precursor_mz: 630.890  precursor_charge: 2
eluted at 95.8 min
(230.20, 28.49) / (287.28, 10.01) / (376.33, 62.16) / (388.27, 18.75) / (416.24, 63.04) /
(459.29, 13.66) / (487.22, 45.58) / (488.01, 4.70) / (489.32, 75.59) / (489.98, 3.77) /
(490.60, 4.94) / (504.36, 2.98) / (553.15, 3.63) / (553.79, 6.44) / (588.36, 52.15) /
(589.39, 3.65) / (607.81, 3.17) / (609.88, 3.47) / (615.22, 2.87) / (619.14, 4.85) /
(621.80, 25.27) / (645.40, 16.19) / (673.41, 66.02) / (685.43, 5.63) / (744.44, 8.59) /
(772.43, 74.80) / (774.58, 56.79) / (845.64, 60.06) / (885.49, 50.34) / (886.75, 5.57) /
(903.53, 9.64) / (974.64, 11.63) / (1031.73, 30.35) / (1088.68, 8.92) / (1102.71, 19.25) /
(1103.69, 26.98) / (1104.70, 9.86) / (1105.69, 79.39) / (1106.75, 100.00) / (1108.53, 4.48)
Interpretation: [TMT6plex]-GEAWVLK[TMT6plex] 0.99
Modifications: a TMT 6/10/11-plex tag on the N-terminus and a TMT 6/10/11-plex tag on K7
Elemental formula: C54[13C]8H99N11[15N]2O14
Theoretical neutral mass: 1259.7644 Da
Intensity explained: 66%
Bond coverage: 6 of 6
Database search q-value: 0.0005
From protein: DNA polymerase phi (PAPYR_5822, A0ABQ8UJM9)
Position in protein: 238-244
Observed mass: 1259.765 Da
Order taken from the database: none
Peak assignments: y1+ 376.33 | y2+ 489.32 | y3+ 588.36 | y4+ 774.58 | y5+ 845.64 | y6+ 974.64 | b1+ 287.28 | b2+ 416.24 | b3+ 487.22 | b4+ 673.41 | b5+ 772.43 | b6+ 885.49 | a2+ 388.27 | a3+ 459.29 | a4+ 645.40 | a5+ 744.44 | prec-H2O++ 621.80 | y3+ isotope 589.39

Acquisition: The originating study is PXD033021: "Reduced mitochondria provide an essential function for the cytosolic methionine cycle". The sample was prepared from Paratrimastix pyriformis. Experimental condition: material: cells; tmt channels: differential centrifugation subcellular fractions (LOPIT). The proteins had been digested by trypsin. The peptide ions were fragmented by CID; the mass spectrometer was Orbitrap Fusion. Expect fragment mass errors of up to 0.5 m/z.